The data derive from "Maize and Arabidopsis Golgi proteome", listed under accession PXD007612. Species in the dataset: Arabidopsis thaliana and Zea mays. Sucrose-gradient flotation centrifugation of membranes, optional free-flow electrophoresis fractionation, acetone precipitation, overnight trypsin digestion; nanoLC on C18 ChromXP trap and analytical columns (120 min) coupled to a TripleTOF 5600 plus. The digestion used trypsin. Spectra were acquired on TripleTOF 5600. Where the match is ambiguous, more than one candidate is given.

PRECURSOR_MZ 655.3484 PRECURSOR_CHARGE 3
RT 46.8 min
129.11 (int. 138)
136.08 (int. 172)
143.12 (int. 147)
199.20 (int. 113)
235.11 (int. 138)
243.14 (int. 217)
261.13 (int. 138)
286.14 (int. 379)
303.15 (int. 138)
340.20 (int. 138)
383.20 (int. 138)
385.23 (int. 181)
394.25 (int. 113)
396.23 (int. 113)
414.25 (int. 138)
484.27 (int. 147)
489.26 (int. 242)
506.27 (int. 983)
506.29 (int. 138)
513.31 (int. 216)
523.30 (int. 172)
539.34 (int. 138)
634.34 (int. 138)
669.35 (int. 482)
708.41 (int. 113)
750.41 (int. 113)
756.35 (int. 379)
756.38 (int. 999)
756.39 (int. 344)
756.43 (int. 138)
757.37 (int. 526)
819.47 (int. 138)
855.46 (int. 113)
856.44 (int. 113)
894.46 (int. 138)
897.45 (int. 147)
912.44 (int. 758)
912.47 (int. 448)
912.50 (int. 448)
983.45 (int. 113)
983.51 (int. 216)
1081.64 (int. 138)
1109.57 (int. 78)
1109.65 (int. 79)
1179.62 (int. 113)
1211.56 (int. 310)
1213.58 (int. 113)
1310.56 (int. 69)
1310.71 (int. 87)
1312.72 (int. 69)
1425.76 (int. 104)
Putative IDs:
#1 GLDVGVLVNNAGVSYPYAR | confident
Modified residues: none; Calculated monoisotopic mass: 1963.0163 Da; Precursor mass error: +3.6 ppm; Backbone bonds with an ion: 9 of 18; Order taken from the database: G1-L2, V4-V8, P16-R19
Marked peaks: 129.11 imm R | 136.08 imm Y | 261.13 int. YP | 286.14 b3 | 489.26 y4-NH3 | 506.27 y4 | 523.30 b6-H2O | 669.35 y5 | 756.38 y6 | 855.46 y7 | 894.46 y8-H2O | 897.45 y17++ | 912.44 y8 | 983.51 y9 | 1109.57 b12 | 1211.56 y11